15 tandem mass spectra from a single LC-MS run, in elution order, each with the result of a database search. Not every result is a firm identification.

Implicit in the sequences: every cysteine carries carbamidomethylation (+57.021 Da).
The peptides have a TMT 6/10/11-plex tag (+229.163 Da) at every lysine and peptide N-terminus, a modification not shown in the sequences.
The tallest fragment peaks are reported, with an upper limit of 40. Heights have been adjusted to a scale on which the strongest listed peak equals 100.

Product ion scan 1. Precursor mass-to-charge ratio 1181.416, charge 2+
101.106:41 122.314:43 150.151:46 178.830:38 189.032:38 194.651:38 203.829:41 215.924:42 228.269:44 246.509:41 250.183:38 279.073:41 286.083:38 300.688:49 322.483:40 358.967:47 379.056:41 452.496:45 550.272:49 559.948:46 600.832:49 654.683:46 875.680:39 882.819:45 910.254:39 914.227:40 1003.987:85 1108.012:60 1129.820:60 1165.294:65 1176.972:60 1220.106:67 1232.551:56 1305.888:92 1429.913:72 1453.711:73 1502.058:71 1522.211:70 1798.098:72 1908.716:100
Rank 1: not identified

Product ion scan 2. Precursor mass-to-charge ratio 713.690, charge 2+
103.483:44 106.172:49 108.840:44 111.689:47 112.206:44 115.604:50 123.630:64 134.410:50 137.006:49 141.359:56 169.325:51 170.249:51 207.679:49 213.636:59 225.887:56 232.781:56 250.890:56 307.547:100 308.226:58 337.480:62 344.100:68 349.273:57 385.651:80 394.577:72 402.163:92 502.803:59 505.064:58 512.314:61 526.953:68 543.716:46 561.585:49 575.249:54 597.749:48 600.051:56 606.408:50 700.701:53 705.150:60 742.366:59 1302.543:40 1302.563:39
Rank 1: not identified

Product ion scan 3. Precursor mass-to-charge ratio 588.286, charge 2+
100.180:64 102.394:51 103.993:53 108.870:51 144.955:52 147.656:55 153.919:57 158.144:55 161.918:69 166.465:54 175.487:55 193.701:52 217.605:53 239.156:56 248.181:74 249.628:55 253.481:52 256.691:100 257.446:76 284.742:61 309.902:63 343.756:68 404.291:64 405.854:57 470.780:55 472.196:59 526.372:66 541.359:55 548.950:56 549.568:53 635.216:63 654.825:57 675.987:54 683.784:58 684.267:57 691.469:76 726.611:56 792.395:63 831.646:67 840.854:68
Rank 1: unknown

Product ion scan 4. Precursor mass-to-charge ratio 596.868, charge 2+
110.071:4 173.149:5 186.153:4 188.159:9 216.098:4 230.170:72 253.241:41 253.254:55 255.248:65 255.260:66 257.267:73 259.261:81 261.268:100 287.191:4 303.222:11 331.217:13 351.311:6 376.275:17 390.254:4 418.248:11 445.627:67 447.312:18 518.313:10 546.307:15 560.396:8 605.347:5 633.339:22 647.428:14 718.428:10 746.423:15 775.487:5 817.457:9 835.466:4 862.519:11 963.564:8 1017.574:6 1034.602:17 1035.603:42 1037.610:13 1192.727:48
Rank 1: TSQSLAK
Est. probability: 90%
Intensity explained: 32%
Annotation: y1 +K at 376.275, y2 +A at 447.312, y3 +L at 560.396, y4 +S at 647.428, y5 +Q at 775.487, y6 +S at 862.519, b1 +T at 331.217, b2 +S at 418.248, b3 +Q at 546.307, b4 +S at 633.339, b5 +L at 746.423, b6 +A at 817.457, a1 at 303.222, a2 at 390.254, a3 at 518.313, a4 at 605.347, a5 at 718.428, prec at 1192.727, tag ion at 230.170

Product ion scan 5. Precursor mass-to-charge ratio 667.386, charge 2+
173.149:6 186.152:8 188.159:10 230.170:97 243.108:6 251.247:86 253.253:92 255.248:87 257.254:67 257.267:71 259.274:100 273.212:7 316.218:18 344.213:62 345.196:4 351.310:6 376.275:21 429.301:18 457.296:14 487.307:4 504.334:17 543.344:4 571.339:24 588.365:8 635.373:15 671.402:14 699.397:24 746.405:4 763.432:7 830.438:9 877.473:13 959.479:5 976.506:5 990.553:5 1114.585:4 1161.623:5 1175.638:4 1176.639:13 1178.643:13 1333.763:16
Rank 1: NINQMQK
Est. probability: 95%
Intensity explained: 39%
Annotation: y1 +K at 376.275, y2 +Q at 504.334, y3 +M at 635.373, y4 +Q at 763.432, y5 +N at 877.473, y6 +I at 990.553, b1 +N at 344.213, b2 +I at 457.296, b3 +N at 571.339, b4 +Q at 699.397, b5 +M at 830.438, y2-17 at 487.307, y4-17 at 746.405, a1 at 316.218, a2 at 429.301, a3 at 543.344, a4 at 671.402, prec at 1333.763, tag ion at 230.170

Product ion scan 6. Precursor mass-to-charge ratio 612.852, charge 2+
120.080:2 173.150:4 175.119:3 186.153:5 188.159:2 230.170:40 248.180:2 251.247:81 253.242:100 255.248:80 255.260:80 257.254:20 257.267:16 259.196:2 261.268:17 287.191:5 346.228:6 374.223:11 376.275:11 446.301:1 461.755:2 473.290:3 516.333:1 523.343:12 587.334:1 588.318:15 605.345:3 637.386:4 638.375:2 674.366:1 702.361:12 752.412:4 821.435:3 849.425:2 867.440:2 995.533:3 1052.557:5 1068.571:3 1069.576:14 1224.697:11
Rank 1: GVSFDNK
Est. probability: 40%
Annotation: y1 +K at 376.275, y3 +DN at 605.345, y4 +F at 752.412, b1 +G at 287.191, b3 +VS at 473.290, b6 +FDN at 849.425, y3-18 at 587.334, y3-17 at 588.318, y5-18 at 821.435, a1 at 259.196, prec at 1224.697, immonium F at 120.080, tag ion at 230.170

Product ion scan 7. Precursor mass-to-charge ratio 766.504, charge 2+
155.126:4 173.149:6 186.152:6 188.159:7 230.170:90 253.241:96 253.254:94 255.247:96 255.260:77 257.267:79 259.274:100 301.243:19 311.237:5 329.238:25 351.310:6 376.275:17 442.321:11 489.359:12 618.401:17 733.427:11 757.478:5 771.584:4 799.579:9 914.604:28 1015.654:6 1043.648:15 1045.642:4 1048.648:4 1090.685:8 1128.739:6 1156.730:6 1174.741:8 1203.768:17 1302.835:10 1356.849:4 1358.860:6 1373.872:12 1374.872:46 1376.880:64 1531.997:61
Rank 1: VLKDELK
Est. probability: 95%
Intensity explained: 33%
Annotation: y1 +K at 376.275, y2 +L at 489.359, y3 +E at 618.401, y4 +D at 733.427, y5 +K at 1090.685, y6 +L at 1203.768, b1 +V at 329.238, b2 +L at 442.321, b3 +K at 799.579, b4 +D at 914.604, b5 +E at 1043.648, b6 +L at 1156.730, a1 at 301.243, a3 at 771.584, a5 at 1015.654, a6 at 1128.739, prec at 1531.997, tag ion at 230.170

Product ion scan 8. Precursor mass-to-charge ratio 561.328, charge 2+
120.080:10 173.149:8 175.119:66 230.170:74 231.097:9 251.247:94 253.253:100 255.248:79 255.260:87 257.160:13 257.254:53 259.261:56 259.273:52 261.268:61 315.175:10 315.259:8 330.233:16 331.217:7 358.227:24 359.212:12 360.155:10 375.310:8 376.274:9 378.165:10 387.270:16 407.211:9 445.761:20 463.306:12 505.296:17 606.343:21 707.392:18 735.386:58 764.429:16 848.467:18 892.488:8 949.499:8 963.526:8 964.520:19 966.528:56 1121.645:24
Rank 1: QFTELVR
Est. probability: 85%
Intensity explained: 34%
Annotation: y1 +R at 175.119, y3 +LV at 387.270, y6 +FTE at 764.429, b1 +Q at 358.227, b2 +F at 505.296, b3 +T at 606.343, b4 +E at 735.386, b5 +L at 848.467, y2-17 at 257.160, a1 at 330.233, a4 at 707.392, prec at 1121.645, int FTE-18 at 360.155, int FTE at 378.165, immonium F at 120.080, tag ion at 230.170

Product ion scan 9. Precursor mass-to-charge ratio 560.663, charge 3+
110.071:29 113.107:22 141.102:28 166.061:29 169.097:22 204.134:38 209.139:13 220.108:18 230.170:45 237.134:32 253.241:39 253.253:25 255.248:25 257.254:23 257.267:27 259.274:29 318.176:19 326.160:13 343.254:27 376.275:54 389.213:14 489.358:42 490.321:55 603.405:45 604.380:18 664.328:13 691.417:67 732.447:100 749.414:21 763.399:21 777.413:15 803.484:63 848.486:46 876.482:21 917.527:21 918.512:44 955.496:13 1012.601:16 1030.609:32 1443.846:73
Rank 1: LFIEANRAITFR
Est. probability: 75%
Annotation: b1 +L at 343.254, b2 +F at 490.321, b3 +I at 603.405, b4 +E at 732.447, b5 +A at 803.484, b6 +N at 917.527, tag ion at 230.170

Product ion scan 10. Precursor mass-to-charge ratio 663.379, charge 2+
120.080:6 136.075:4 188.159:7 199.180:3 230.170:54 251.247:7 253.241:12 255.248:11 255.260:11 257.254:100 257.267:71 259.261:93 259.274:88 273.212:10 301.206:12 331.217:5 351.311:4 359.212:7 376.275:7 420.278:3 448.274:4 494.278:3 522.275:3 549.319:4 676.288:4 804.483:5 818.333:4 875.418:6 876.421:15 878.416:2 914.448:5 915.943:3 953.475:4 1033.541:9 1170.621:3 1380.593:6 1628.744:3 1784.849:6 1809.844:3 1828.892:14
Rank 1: none found

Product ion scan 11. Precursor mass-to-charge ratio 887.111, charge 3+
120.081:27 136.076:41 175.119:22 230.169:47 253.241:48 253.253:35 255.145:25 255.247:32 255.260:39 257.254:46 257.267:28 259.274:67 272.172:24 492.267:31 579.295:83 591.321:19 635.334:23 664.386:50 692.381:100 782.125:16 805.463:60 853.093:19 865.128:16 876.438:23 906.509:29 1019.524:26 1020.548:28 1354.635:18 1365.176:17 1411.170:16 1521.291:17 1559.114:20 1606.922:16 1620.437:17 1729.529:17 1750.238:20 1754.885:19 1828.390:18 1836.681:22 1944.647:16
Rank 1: not identified

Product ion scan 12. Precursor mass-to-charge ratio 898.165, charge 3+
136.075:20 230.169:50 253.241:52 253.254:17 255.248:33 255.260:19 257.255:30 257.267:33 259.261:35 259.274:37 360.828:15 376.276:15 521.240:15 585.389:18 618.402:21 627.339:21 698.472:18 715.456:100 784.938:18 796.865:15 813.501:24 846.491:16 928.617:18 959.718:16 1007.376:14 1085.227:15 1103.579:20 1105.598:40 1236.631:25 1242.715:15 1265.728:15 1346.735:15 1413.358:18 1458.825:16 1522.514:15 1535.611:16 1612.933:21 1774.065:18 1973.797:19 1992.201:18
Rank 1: no peptide assigned

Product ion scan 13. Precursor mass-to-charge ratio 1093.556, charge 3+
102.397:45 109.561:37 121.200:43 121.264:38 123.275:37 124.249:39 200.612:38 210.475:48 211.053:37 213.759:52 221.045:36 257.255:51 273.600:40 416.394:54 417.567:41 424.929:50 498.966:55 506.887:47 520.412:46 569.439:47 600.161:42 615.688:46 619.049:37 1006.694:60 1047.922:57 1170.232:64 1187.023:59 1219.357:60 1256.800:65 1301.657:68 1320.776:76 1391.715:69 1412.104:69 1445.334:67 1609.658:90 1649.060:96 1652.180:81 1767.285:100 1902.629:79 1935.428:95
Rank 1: no confident match

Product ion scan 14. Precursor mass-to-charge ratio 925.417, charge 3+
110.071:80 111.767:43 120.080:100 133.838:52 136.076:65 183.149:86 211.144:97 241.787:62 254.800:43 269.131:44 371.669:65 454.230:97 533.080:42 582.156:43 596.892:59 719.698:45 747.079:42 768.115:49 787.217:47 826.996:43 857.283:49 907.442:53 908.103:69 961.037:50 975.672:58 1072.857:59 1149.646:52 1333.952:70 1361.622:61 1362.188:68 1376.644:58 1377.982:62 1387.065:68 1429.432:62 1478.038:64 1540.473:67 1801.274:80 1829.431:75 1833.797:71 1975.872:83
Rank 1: YM[+15.9949]VPNGYQDHVSLSSESSDEER
Est. probability: 60%
Annotation: b6 at 907.442, immonium H at 110.071, immonium Y at 136.076

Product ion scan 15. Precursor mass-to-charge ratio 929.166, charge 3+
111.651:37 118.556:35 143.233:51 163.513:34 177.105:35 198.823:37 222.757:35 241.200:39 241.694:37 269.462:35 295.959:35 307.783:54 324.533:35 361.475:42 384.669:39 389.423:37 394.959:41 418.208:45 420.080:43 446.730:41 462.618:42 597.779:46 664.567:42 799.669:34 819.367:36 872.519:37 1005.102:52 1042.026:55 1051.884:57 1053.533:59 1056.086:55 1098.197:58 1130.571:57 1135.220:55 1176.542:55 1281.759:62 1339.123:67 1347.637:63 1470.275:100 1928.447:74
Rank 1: no peptide assigned

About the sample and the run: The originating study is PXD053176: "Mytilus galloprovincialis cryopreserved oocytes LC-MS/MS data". Origin (species): Mytilus galloprovincialis. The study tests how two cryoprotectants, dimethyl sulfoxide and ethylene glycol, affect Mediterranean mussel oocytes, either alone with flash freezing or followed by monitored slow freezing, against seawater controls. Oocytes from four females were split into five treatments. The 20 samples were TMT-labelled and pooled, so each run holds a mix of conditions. Sample conditions: material: oocytes; multiplexed conditions: seawater control, DMSO 1.5 M, ethylene glycol 1.5 M, each cryoprotectant with flash freezing or monitored slow freezing; fraction: 5. The peptides come from proteins digested with trypsin. Instrument = LTQ Orbitrap Elite.